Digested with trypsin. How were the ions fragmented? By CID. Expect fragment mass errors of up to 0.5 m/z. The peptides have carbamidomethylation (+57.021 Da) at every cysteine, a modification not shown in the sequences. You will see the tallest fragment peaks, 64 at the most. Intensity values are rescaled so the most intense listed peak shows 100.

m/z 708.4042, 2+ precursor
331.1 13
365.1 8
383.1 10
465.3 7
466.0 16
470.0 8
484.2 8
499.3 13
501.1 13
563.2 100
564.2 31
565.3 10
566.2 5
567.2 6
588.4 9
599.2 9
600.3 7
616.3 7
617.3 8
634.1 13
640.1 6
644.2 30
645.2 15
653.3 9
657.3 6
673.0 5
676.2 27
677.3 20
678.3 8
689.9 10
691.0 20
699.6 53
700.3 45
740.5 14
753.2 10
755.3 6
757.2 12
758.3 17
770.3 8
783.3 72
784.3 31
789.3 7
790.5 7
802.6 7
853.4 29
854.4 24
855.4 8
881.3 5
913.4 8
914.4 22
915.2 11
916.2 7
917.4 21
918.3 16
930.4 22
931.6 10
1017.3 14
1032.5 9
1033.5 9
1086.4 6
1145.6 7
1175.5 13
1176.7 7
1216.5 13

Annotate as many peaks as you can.
ion	m/z
y3 +YQR	466.0
y4 +P	563.2
y5 +L	676.2
y6 +L	789.3
y7 +Q	917.4
y8 +D	1032.5
y9 +L	1145.6
y10 +A	1216.5
y11++ +A	644.2
b5	499.3
b7 +QL	740.5
b8 +L	853.4
precursor-H2O++	699.6
precursor-NH3++	700.3
y4 iso1	564.2

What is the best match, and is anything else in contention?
{"KAALDQLLPYQR": "secure, 99%"}

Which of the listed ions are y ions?
y3, y4, y5, y6, y7, y8, y9, y10 and y11.

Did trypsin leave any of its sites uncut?
1 left uncut: after K1.

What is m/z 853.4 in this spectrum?
m/z 853.4 is b8: the first 8 residues (KAALDQLL), charge 1+.

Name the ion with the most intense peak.
m/z 563.2 is assigned as y4, that is, the last 4 residues (PYQR), charge 1+.